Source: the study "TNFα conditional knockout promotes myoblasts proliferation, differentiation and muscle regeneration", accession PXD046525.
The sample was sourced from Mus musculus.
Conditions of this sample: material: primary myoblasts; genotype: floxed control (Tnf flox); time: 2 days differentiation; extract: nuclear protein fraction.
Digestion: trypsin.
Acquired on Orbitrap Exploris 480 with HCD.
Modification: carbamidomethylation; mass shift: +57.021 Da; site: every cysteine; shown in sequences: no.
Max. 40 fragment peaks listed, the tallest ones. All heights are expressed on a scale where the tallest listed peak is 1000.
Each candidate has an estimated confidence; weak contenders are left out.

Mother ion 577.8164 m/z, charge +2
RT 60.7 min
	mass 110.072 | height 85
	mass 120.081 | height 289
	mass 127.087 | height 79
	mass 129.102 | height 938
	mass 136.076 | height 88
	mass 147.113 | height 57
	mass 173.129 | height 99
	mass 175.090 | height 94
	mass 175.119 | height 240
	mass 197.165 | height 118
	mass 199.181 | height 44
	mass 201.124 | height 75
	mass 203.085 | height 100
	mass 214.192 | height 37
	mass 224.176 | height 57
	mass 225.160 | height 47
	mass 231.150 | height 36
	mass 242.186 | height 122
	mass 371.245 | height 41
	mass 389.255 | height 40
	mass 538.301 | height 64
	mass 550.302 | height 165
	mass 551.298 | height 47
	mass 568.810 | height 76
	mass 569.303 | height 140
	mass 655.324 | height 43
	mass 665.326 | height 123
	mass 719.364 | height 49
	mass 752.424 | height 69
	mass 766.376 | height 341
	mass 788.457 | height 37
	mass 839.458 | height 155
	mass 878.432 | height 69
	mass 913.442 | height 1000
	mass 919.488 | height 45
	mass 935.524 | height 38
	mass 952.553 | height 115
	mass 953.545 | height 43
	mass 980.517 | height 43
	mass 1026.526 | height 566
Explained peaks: imm. F at 120.081; y1+ at 175.119; a2+ at 214.192; b2-H2O+ at 224.176; b2-NH3+ at 225.160; b2+ at 242.186; b3-H2O+ at 371.245; b3+ at 389.255; y4+ at 550.302; prec-H2O++ at 568.810; prec-NH3++ at 569.303; y5+ at 665.326; y6+ at 766.376; y7+ at 913.442; b8+ at 980.517; y8+ at 1026.526
Putative peptide: KLFTDLFDR, probability 99%
PTMs: none
Calculated monoisotopic mass: 1153.6132 Da
Intensity explained: 56%
Cleavages seen: 6 of 8
Neutral mass: 1153.618 Da